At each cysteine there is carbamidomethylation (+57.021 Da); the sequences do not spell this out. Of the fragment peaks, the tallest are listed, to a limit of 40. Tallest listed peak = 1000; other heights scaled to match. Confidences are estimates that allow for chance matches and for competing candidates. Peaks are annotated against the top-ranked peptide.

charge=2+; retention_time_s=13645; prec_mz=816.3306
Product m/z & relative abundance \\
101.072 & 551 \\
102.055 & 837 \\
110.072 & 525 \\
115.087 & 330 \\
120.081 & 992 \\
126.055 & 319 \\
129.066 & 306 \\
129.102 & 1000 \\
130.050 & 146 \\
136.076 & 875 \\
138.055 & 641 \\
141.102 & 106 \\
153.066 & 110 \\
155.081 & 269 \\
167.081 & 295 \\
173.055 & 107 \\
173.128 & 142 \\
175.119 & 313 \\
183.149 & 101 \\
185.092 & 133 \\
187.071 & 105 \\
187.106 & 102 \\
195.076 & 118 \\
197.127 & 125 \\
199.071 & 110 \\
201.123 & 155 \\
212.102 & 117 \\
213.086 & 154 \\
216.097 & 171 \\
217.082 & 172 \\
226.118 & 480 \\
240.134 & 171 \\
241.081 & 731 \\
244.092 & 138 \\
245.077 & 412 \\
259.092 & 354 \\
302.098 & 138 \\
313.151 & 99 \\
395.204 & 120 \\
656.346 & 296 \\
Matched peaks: nothing assigned
Proposed sequence: unknown

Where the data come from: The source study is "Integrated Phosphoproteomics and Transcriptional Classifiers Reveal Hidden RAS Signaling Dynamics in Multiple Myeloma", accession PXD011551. The sample was prepared from Homo sapiens. The sample: health: multiple myeloma; strain: AMO-1; extract: phosphopeptide enrichment (Fe3+-IMAC). Proteins were proteolysed with trypsin. The mass spectrometer used was Q Exactive Plus, with HCD as the fragmentation method.